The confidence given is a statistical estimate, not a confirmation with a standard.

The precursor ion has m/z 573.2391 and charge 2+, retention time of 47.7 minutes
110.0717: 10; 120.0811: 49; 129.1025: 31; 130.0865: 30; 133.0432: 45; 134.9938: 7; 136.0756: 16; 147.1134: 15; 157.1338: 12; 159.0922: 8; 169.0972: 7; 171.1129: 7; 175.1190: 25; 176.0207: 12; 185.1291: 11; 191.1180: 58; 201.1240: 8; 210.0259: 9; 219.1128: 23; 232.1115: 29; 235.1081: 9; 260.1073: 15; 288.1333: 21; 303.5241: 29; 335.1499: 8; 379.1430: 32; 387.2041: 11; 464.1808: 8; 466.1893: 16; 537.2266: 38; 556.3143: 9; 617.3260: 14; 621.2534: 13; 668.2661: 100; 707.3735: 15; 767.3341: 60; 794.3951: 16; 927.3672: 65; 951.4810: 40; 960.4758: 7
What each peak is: 175.1190 (y1 +R), 335.1499 (y2 +C[Carbamidomethyl]), 466.1893 (y3 +M), 537.2266 (y4 +A), 668.2661 (y5 +M), 767.3341 (y6 +V), 927.3672 (y7 +C[Carbamidomethyl]), 219.1128 (b2 +AF), 379.1430 (b3 +C[Carbamidomethyl]), 191.1180 (a2), 232.1115 (internal C[Carbamidomethyl]V-CO), 260.1073 (internal C[Carbamidomethyl]V), 120.0811 (immonium F), 133.0432 (immonium C(cam))
Sequence: AFC[Carbamidomethyl]VMAMC[Carbamidomethyl]R 99%
PTMs: carbamidomethylation on C3 and carbamidomethylation on C8
Chemical formula: C46H76N14O12S4
Monoisotopic mass: 1144.4650 Da
Error: -1.2 ppm
Backbone bonds with an ion: 7 of 8
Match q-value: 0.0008
Measured neutral mass: 1144.464 Da

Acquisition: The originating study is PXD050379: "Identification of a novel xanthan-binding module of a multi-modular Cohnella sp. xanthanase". The material is from Cohnella sp. The sample: strain: 56 VKM B-36720; genome: JAZDQE000000000; material: culture supernatant (secretome); extract: in-gel tryptic digest. Digestion: trypsin. Instrument used: Q Exactive HF. Fragmentation used: HCD.